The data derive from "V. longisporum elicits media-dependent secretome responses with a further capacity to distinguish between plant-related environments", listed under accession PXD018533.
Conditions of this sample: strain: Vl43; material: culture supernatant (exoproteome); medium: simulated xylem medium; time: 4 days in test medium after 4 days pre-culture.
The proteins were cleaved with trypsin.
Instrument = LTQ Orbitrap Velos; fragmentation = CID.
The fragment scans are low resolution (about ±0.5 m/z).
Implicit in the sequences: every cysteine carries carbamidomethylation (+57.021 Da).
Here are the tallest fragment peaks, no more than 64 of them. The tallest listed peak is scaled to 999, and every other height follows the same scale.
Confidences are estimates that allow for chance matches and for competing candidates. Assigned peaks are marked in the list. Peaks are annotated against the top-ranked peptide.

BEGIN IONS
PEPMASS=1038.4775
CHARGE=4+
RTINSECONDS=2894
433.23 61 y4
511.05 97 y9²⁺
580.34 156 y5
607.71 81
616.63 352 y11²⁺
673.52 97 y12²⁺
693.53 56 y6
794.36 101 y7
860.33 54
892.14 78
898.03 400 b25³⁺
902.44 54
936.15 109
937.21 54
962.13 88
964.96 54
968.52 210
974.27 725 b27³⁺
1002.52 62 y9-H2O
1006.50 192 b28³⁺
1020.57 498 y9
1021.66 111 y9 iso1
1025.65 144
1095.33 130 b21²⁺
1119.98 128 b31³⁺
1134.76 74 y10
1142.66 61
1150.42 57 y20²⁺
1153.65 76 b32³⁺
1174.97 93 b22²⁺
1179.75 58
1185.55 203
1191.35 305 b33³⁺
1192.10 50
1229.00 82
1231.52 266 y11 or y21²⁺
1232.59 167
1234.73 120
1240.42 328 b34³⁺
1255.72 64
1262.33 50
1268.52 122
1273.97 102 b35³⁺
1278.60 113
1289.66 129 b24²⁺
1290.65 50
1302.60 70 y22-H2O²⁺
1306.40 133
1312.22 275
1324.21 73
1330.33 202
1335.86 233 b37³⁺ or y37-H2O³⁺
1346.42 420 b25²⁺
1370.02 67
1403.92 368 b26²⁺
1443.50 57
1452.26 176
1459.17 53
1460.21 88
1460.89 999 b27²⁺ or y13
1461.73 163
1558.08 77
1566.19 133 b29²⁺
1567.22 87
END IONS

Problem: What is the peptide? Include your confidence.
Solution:
#1 KPVGGLFTGTGAEQDACYHQACDNIDNPNPETLFTNAK, probability 99%

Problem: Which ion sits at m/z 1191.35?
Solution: The peak at m/z 1191.35 belongs to b33³⁺, i.e. the first 33 residues (KPVGGLFTGTGAEQDACYHQACDNIDNPNPETL), charge 3+.